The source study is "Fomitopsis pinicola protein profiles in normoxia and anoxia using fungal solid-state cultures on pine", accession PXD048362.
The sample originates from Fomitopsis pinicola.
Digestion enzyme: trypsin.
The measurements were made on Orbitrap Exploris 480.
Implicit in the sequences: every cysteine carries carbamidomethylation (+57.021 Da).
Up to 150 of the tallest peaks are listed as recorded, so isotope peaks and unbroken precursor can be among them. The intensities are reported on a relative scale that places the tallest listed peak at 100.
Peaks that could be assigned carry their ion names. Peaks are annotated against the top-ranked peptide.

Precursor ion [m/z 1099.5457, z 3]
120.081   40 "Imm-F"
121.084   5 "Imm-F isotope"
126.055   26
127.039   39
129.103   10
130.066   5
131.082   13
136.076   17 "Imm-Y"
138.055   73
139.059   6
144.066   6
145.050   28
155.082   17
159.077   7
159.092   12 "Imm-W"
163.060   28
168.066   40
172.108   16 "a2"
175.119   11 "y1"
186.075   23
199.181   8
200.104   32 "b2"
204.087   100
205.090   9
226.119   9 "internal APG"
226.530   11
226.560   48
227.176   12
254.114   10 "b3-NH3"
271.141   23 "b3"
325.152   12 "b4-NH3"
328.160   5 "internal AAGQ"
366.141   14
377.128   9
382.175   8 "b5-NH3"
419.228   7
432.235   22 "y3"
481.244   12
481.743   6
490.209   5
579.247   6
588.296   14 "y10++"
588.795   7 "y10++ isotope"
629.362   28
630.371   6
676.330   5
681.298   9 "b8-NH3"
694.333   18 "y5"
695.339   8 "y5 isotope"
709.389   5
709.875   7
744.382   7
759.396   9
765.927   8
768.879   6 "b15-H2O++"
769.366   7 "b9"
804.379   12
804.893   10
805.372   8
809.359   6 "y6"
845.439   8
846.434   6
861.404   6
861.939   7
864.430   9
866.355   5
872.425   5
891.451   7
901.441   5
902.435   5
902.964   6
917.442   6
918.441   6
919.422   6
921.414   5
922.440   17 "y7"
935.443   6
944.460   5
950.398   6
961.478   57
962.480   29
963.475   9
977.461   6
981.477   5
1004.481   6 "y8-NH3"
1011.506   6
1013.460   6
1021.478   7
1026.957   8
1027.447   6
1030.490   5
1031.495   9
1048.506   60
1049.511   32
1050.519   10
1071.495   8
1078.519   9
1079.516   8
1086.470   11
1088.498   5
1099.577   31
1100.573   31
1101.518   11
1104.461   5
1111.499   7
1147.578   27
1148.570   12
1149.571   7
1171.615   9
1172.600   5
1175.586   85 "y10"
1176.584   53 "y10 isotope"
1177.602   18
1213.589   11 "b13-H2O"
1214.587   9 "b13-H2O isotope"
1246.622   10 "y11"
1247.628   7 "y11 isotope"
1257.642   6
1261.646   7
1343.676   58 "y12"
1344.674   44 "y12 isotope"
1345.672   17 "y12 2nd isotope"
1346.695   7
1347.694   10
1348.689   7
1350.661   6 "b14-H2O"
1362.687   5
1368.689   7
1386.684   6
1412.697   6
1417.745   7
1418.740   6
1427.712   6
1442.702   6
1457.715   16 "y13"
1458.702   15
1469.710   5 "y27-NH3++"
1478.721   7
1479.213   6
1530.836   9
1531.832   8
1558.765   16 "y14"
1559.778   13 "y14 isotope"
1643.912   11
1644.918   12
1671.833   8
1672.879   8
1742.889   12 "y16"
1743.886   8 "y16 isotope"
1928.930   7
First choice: QAAAGQNGASVYIHWALTNPAPGVLDFDAWR
Estimated confidence: 0.99
Modifications: none; Chemical formula: C150H218N42O43; Backbone bonds with an ion: 14 of 30; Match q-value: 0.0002